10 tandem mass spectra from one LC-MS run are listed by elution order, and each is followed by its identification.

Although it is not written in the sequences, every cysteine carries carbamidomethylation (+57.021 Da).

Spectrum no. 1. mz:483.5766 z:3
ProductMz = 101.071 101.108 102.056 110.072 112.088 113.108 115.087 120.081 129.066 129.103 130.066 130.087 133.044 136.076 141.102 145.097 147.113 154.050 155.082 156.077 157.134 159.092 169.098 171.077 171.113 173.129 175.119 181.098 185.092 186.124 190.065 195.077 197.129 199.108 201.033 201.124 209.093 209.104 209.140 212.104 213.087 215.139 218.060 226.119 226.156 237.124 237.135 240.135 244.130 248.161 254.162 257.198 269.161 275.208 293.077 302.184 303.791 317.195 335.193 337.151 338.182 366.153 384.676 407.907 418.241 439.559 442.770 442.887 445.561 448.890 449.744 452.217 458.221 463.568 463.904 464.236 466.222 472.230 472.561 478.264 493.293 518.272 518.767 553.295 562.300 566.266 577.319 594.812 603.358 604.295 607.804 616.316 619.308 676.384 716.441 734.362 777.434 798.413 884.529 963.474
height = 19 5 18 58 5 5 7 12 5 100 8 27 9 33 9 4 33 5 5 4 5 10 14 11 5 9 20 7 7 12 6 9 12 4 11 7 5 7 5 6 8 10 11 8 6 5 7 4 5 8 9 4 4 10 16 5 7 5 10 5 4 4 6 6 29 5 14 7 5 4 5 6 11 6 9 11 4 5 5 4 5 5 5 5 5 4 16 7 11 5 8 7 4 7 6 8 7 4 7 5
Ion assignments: 147.113: y1 +K, 248.161: y2 +T, 335.193: y3 +S, 464.236: y4 +E, 577.319: y5 +L, 676.384: y6 +V, 777.434: y7 +T, 619.308: y11^2+, 445.561: y12^3+ +P, 212.104: b2 +NP, 129.103: y1-18, 130.087: y1-17, 195.077: b2-17, 338.182: internal-HTV, 101.108: immonium K, 102.056: immonium E, 110.072: immonium H
Match: NPDAHHTVLESTK (confident)
Chemical formula: C61H97N19O22 | Mass error: +1.7 ppm | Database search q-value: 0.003

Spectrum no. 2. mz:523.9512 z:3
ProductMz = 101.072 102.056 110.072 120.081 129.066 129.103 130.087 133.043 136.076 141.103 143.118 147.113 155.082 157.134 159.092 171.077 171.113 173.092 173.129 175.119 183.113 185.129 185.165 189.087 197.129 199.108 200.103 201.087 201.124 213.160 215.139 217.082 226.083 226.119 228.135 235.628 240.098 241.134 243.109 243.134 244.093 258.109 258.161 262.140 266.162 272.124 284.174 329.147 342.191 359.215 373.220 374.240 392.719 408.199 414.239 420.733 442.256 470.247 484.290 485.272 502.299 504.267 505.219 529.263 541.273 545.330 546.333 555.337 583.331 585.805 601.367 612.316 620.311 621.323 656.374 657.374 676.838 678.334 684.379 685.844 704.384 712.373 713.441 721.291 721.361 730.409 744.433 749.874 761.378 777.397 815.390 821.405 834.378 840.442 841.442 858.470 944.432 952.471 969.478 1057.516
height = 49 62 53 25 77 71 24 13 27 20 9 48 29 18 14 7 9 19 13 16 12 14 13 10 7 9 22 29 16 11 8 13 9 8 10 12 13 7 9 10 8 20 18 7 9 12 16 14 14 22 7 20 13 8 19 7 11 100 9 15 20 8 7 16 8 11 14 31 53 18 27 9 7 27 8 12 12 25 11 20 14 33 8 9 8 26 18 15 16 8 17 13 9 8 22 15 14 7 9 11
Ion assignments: 147.113: y1 +K, 374.240: y3 +NL, 502.299: y4 +Q, 601.367: y5 +V, 730.409: y6 +E, 858.470: y7 +Q, 342.191: b3 +RNA, 470.247: b4 +Q, 235.628: b4^2+, 583.331: b5 +L, 712.373: b6 +E, 969.478: b8 +QE, 129.103: y1-18, 130.087: y1-17, 484.290: y4-18, 485.272: y4-17, 841.442: y7-17, 420.733: y7-18^2+, 442.256: a4, 555.337: a5, 684.379: a6, 101.072: immonium Q, 102.056: immonium E
Match: RNAQLEQEVQNLK (confident)
Chemical formula: C65H112N22O23 | Mass error: +3.0 ppm | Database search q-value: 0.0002

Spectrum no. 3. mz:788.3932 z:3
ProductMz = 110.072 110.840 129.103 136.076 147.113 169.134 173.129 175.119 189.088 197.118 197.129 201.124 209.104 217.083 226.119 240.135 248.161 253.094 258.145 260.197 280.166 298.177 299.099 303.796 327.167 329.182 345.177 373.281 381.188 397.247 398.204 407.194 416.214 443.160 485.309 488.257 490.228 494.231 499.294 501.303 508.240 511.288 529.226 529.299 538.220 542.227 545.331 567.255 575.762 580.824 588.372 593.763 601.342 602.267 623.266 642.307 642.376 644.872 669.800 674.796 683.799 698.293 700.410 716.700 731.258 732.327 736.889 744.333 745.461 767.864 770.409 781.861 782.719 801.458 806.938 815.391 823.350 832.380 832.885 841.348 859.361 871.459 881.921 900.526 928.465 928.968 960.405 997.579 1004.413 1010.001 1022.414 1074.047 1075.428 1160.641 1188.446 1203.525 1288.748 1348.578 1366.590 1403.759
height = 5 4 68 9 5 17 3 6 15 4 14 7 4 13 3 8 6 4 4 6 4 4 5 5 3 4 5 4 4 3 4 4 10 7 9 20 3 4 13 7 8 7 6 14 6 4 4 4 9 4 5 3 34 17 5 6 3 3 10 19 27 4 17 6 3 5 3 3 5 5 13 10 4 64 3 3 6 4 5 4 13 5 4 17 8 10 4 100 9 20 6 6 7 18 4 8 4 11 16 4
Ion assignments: 175.119: y1 +R, 488.257: y4 +ANQ, 601.342: y5 +L, 700.410: y6 +V, 801.458: y7 +T, 900.526: y8 +V, 997.579: y9 +P, 499.294: y9^2+, 1160.641: y10 +Y, 580.824: y10^2+, 1288.748: y11 +K, 644.872: y11^2+, 1403.759: y12 +D, 928.465: y16^2+, 1010.001: y17^2+ +Y, 1074.047: y18^2+ +K, 217.083: b2 +SE, 345.177: b3 +K, 508.240: b4 +Y, 623.266: b5 +D, 823.350: b7 +EA, 960.405: b8 +H, 1075.428: b9 +D, 538.220: b9^2+, 1203.525: b10 +K, 602.267: b10^2+, 1366.590: b11 +Y, 683.799: b11^2+, 732.327: b12^2+ +P, 781.861: b13^2+ +V, 832.380: b14^2+ +T, 881.921: b15^2+ +V, 327.167: b3-18, 490.228: b4-18, 1348.578: b11-18, 674.796: b11-18^2+, 189.088: a2, 782.719: precursor-17^3+, 169.134: internal-PV-28, 173.129: internal-VT-28, 197.129: internal-PV, 201.124: internal-VT, 209.104: internal-AH, 240.135: internal-EK-18, 253.094: internal-HD, 258.145: internal-EK, 280.166: internal-PVT-18, 298.177: internal-PVT, 381.188: internal-HDK, 397.247: internal-PVTV, 407.194: internal-KYD, 110.072: immonium H, 136.076: immonium Y, 832.885: b14^2+ isotope, 928.968: y16^2+ isotope
Match: SEKYDEAHDKYPVTVLANQR (confident)
Chemical formula: C103H159N29O35 | Mass error: +1.0 ppm | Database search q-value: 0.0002

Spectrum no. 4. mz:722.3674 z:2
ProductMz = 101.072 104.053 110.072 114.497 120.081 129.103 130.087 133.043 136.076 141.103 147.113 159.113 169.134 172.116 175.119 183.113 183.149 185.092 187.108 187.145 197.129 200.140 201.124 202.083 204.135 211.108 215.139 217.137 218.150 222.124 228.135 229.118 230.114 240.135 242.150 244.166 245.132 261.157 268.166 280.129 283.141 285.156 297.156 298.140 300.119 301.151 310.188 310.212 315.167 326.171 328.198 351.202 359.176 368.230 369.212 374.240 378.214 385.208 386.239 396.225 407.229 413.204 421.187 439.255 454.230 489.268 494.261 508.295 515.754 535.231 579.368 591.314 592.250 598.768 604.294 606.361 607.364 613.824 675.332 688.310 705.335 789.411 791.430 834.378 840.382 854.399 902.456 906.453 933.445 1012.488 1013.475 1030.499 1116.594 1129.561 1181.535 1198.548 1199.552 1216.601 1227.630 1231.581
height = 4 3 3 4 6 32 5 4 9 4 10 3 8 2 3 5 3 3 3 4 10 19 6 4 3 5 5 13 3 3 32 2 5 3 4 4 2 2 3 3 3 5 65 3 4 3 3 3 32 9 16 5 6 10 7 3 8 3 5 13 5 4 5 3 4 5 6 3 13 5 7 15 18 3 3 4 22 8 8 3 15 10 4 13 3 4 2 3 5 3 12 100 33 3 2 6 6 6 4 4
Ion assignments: 147.113: y1 +K, 261.157: y2 +N, 421.187: y3 +C, 535.231: y4 +N, 592.250: y5 +G, 705.335: y6 +I, 834.378: y7 +E, 933.445: y8 +V, 1030.499: y9 +P, 515.754: y9^2+, 1129.561: y10 +V, 1216.601: y11 +S, 228.135: b2 +LN, 315.167: b3 +S, 129.103: y1-18, 130.087: y1-17, 688.310: y6-17, 1012.488: y9-18, 1013.475: y9-17, 211.108: b2-17, 297.156: b3-18, 298.140: b3-17, 396.225: b4-18, 494.261: b5-17, 200.140: a2, 159.113: internal-SV-28, 169.134: internal-VP-28, 187.108: internal-SV, 197.129: internal-VP, 201.124: internal-VE-28, 202.083: internal-NS, 229.118: internal-VE, 283.141: internal-NSV-18, 285.156: internal-IGN, 301.151: internal-NSV, 326.171: internal-PVE, 439.255: internal-PVEI, 133.043: immonium C(cam)
Match: LNSVPVEIGNCNK (confident)
Chemical formula: C60H102N18O21S | Mass error: +1.0 ppm | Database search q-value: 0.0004
Likely also present: AKQPLDSLPSPYK, 2+, precursor 722.40. Ions: 328.198: b3, 407.229: y3, 591.314: y5, 791.430: y7, 906.453: y8, 1116.594: y10

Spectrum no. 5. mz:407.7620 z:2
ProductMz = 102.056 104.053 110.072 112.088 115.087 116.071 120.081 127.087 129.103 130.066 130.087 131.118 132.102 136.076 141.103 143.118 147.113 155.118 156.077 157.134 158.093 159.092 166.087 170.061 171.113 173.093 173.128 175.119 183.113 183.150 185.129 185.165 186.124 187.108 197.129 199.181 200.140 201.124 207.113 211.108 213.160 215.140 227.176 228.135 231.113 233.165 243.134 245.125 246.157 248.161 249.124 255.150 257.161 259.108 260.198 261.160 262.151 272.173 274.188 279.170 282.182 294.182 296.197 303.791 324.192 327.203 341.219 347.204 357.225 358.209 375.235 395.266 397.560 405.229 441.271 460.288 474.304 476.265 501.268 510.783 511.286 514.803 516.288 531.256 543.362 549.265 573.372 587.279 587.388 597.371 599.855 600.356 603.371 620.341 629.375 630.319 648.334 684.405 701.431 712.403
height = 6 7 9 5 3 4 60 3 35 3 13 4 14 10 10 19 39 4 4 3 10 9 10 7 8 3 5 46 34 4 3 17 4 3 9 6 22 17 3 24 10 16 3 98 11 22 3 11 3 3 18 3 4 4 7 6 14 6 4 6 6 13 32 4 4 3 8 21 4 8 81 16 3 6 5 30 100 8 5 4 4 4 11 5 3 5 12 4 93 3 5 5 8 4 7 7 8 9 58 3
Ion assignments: 175.119: y1 +R, 262.151: y2 +S, 375.235: y3 +L, 474.304: y4 +V, 587.388: y5 +I, 701.431: y6 +N, 228.135: b2 +LN, 341.219: b3 +I, 158.093: y1-17, 245.125: y2-17, 357.225: y3-18, 358.209: y3-17, 684.405: y6-17, 211.108: b2-17, 324.192: b3-17, 200.140: a2, 173.128: internal-LS-28, 183.113: internal-LS-18, 185.165: internal-IV-28, 201.124: internal-LS, 213.160: internal-IV, 327.203: internal-NIV, 112.088: immonium R-17
Match: LNIVLSR (confident)
Chemical formula: C36H67N11O10 | Mass error: +2.7 ppm | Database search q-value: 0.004
Likely also present: KFDGTVILTAR, 3+, precursor 407.57. Ions: 246.157: y2, 347.204: y3, 460.288: y4, 549.265: b5, 573.372: y5, 648.334: b6

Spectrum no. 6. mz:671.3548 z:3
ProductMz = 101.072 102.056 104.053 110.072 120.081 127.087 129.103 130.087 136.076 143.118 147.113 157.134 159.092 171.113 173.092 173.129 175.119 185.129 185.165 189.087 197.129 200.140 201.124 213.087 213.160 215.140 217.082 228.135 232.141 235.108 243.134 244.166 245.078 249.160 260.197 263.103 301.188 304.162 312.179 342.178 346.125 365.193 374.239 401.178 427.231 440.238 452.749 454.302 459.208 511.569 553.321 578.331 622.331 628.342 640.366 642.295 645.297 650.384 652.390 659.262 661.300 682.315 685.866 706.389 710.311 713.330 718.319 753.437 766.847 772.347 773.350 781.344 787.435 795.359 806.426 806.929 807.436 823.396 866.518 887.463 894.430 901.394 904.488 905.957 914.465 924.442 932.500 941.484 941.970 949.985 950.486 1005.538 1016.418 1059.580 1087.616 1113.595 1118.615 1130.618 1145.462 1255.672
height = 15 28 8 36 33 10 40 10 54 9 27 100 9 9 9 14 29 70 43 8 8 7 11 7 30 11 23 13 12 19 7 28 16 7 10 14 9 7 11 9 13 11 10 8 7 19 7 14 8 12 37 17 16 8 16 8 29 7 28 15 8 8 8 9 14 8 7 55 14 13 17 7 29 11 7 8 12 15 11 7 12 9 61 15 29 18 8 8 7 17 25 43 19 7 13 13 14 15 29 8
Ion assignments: 147.113: y1 +K, 260.197: y2 +I, 374.239: y3 +N, 578.331: y5 +GF, 706.389: y6 +Q, 807.436: y7 +T, 904.488: y8 +P, 452.749: y8^2+, 1005.538: y9 +T, 1118.615: y10 +I, 1255.672: y11 +H, 628.342: y11^2+, 806.426: y14^2+ +EIN, 914.465: y16^2+ +SE, 949.985: y17^2+ +A, 185.129: b2 +LA, 894.430: b8, 129.103: y1-18, 130.087: y1-17, 887.463: y8-17, 905.957: y16-17^2+, 941.484: y17-17^2+, 157.134: a2, 244.166: a3, 346.125: internal-SEE, 365.193: internal-INH, 459.208: internal-SEEI, 645.297: internal-PTQGFN, 101.072: immonium Q, 102.056: immonium E, 110.072: immonium H, 120.081: immonium F, 806.929: y14^2+ isotope, 950.486: y17^2+ isotope
Match: LASEEINHITPTQGFNIK (confident)
Chemical formula: C89H142N24O29 | Mass error: +2.5 ppm | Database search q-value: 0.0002

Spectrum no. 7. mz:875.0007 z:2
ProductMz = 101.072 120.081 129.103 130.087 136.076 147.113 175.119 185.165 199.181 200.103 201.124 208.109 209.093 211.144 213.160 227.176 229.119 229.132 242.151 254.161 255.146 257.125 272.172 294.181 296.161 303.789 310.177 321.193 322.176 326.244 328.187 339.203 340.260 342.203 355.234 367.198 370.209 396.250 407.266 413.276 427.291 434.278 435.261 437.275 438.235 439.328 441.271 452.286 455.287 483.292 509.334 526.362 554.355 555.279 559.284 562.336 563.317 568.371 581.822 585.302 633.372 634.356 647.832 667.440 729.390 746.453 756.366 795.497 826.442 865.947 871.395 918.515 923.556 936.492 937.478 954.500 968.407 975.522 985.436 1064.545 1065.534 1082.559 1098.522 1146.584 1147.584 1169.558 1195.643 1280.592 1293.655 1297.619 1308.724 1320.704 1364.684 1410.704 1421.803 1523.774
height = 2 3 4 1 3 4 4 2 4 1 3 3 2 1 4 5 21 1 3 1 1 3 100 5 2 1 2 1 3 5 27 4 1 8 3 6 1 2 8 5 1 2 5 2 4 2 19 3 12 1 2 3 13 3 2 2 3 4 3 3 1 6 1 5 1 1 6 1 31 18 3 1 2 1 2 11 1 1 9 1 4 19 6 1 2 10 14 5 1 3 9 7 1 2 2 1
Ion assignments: 175.119: y1 +R, 272.172: y2 +P, 559.284: y5 +TAD, 729.390: y7 +GL, 826.442: y8 +P, 954.500: y9 +Q, 1082.559: y10 +Q, 1195.643: y11 +I, 1308.724: y12 +L, 1421.803: y13 +I, 229.119: b2 +VE, 328.187: b3 +V, 441.271: b4 +I, 554.355: b5 +L, 667.440: b6 +I, 795.497: b7 +Q, 923.556: b8 +Q, 254.161: y2-18, 255.146: y2-17, 936.492: y9-18, 937.478: y9-17, 1064.545: y10-18, 1065.534: y10-17, 310.177: b3-18, 201.124: a2, 413.276: a4, 526.362: a5, 185.165: internal-VI-28, 199.181: internal-IL-28, 213.160: internal-VI, 227.176: internal-IL, 229.132: internal-QQ-28, 242.151: internal-IQ, 257.125: internal-QQ, 326.244: internal-VIL, 340.260: internal-ILI, 342.203: internal-EVI, 355.234: internal-LIQ, 370.209: internal-IQQ, 439.328: internal-VILI, 455.287: internal-EVIL, 483.292: internal-LIQQ, 555.279: internal-PGLTAD, 101.072: immonium Q
Match: VEVILIQQPGLTADPR (confident)
Chemical formula: C78H133N21O24 | Mass error: +2.1 ppm | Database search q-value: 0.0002

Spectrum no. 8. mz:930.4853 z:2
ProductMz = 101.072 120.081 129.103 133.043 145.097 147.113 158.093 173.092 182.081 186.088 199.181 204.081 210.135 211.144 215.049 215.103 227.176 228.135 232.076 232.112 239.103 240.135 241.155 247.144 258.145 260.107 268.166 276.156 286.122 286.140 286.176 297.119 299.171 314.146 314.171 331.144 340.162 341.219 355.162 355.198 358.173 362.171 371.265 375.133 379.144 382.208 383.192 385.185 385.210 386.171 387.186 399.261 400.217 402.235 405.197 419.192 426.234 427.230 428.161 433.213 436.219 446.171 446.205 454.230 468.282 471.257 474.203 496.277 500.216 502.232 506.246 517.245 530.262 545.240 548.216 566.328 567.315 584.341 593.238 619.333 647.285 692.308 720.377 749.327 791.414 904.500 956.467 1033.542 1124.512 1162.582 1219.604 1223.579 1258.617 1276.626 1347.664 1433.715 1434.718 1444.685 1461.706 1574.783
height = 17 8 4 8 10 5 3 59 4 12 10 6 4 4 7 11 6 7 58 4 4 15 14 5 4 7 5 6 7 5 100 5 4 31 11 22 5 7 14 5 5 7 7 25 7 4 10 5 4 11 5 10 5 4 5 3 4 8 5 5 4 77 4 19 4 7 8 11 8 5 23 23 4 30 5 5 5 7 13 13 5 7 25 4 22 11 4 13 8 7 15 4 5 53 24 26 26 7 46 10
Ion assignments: 147.113: y1 +K, 276.156: y2 +E, 405.197: y3 +E, 506.246: y4 +T, 619.333: y5 +L, 720.377: y6 +T, 791.414: y7 +A, 904.500: y8 +L, 1033.542: y9 +E, 1162.582: y10 +E, 1219.604: y11 +G, 1276.626: y12 +G, 1347.664: y13 +A, 1461.706: y14 +N, 1574.783: y15 +I, 173.092: b2 +TA, 286.176: b3 +L, 399.261: b4 +I, 584.341: b6 +NA, 956.467: b10, 129.103: y1-18, 258.145: y2-18, 387.186: y3-18, 1258.617: y12-18, 1444.685: y14-17, 268.166: b3-18, 496.277: b5-17, 566.328: b6-18, 567.315: b6-17, 145.097: a2, 371.265: a4, 199.181: internal-LI-28, 227.176: internal-LI, 228.135: internal-IN, 299.171: internal-INA, 314.171: internal-ELA, 341.219: internal-LIN
Match: TALINAGGEELATLTEEK (confident)
Chemical formula: C79H134N20O31 | Mass error: +2.0 ppm | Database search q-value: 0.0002
Likely also present: ANQLPLVTEFSDETAPK, 2+, precursor 930.47. Ions: 186.088: b2, 314.146: b3, 427.230: b4, 1124.512: y10, 1223.579: y11, 1433.715: y13

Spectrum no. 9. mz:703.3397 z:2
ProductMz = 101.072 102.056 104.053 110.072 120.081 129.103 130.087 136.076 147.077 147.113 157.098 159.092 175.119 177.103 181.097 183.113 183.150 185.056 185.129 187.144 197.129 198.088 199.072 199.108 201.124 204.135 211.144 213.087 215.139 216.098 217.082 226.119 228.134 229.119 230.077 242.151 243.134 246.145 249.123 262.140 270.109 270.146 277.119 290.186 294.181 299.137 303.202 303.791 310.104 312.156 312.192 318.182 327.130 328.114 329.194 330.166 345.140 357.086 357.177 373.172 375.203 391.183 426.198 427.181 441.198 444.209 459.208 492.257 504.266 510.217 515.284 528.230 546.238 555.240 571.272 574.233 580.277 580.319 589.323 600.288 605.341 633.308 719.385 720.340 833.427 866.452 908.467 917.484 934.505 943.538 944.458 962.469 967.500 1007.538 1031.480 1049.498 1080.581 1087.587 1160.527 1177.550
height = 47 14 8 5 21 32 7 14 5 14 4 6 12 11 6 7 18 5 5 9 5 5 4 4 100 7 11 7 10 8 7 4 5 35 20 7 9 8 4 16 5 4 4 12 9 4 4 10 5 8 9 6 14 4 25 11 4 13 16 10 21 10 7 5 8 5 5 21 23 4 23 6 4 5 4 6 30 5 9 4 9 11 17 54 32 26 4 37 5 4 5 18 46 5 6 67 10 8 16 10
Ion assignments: 147.113: y1 +K, 262.140: y2 +D, 391.183: y3 +E, 504.266: y4 +L, 633.308: y5 +E, 720.340: y6 +S, 833.427: y7 +I, 962.469: y8 +E, 1049.498: y9 +S, 1177.550: y10 +Q, 229.119: b2 +DL, 357.177: b3 +Q, 444.209: b4 +S, 129.103: y1-18, 130.087: y1-17, 373.172: y3-18, 944.458: y8-18, 1160.527: y10-17, 580.277: y10-18^2+, 426.198: b4-18, 427.181: b4-17, 555.240: b5-18, 201.124: a2, 312.156: internal-SEI-18, 330.166: internal-SEI, 345.140: internal-QSE, 459.208: internal-EISE, 101.072: immonium Q, 102.056: immonium E
Match: DLQSEISELEDK (confident)
Chemical formula: C58H96N14O26 | Mass error: +2.0 ppm | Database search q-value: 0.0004
Likely also present: DNPLTFNIYPGR, 2+, precursor 703.86. Ions: 175.119: y1, 230.077: b2, 327.130: b3, 329.194: y3, 492.257: y4, 605.341: y5, 719.385: y6, 866.452: y7, 967.500: y8, 1080.581: y9

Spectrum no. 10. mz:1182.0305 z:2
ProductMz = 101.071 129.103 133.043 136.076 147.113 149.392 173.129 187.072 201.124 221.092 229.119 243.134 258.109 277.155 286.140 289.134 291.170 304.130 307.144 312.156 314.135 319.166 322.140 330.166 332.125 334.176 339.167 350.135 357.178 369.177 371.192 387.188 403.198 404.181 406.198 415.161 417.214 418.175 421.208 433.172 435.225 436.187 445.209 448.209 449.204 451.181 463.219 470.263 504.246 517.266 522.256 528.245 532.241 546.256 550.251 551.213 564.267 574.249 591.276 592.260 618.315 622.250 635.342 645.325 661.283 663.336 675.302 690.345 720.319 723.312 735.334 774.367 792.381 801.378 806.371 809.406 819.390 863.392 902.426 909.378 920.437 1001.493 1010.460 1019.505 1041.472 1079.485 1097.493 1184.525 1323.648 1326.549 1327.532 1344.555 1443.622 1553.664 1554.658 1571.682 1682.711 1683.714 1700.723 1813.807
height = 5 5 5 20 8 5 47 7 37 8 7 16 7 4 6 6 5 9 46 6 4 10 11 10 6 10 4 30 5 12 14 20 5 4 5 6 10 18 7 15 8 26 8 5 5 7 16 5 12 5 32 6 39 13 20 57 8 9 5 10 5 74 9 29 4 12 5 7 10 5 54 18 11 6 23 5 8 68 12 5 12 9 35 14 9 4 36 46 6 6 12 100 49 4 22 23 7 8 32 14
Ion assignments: 147.113: y1 +K, 307.144: y2 +C, 436.187: y3 +E, 551.213: y4 +D, 622.250: y5 +A, 735.334: y6 +L, 806.371: y7 +A, 863.392: y8 +G, 1010.460: y9 +F, 1097.493: y10 +S, 1184.525: y11 +S, 1344.555: y12 +C, 1443.622: y13 +V, 1571.682: y14 +Q, 1700.723: y15 +E, 1813.807: y16 +L, 201.124: b2 +TV, 330.166: b3 +E, 387.188: b4 +G, 550.251: b5 +Y, 663.336: b6 +L, 792.381: b7 +E, 920.437: b8 +Q, 1019.505: b9 +V, 129.103: y1-18, 289.134: y2-18, 418.175: y3-18, 1079.485: y10-18, 1326.549: y12-18, 1327.532: y12-17, 1553.664: y14-18, 1554.658: y14-17, 1682.711: y15-18, 1683.714: y15-17, 312.156: b3-18, 369.177: b4-18, 532.241: b5-18, 645.325: b6-18, 774.367: b7-18, 902.426: b8-18, 1001.493: b9-18, 173.129: a2, 522.256: a5, 635.342: a6, 187.072: internal-EG, 221.092: internal-GY, 229.119: internal-VE, 243.134: internal-LE, 258.109: internal-EQ, 277.155: internal-YL, 286.140: internal-VEG, 304.130: internal-SSF-18, 322.140: internal-SSF, 332.125: internal-EGY-18, 334.176: internal-GYL, 339.167: internal-EQV-18, 350.135: internal-EGY, 357.178: internal-EQV, 371.192: internal-LEQ, 406.198: internal-YLE, 449.204: internal-VEGY, 463.219: internal-EGYL, 470.263: internal-LEQV, 101.071: immonium Q, 133.043: immonium C(cam), 136.076: immonium Y
Match: TVEGYLEQVCSSFGALADECK (confident)
Chemical formula: C100H155N25O37S2 | Mass error: +0.3 ppm | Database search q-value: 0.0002

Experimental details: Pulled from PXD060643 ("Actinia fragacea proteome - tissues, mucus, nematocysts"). The sample originates from Actinia fragacea. The sample: extract: SDT buffer protein extract, trypsin digest. The proteins had been digested by trypsin. Which instrument and fragmentation? Q Exactive HF and HCD.